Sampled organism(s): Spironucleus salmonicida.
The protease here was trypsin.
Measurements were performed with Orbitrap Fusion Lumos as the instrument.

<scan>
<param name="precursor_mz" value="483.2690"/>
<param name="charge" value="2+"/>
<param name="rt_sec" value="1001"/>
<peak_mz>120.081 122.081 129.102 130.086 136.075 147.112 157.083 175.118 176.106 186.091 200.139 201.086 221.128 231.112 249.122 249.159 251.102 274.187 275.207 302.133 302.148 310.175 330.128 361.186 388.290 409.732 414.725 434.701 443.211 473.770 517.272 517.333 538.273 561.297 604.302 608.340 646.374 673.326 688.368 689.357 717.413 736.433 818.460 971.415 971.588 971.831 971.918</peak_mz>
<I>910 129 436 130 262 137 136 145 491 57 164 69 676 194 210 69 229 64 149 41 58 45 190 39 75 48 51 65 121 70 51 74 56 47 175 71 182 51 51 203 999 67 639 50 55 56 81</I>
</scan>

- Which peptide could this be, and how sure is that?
  FTAEELKK, 99%

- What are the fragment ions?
  y1	147.112
y2	275.207
y3	388.290
y4	517.333
y5	646.374
y6	717.413
y7	818.460
y7²⁺	409.732
b2	249.122
y1-H2O	129.102
y1-NH3	130.086
b2-H2O	231.112
b3-H2O	302.148
a2	221.128
int AE	201.086
int TAE	302.133
int AEE	330.128
int AEEL	443.211
imm. F	120.081

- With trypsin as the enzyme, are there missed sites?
  1, C-terminal to K7.

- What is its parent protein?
  DnaJ domain-containing protein (SS50377_12462, V6LS40), residues 969 to 976.

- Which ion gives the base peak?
  The peak at m/z 717.413 is y6: the last 6 residues (AEELKK), charge 1+.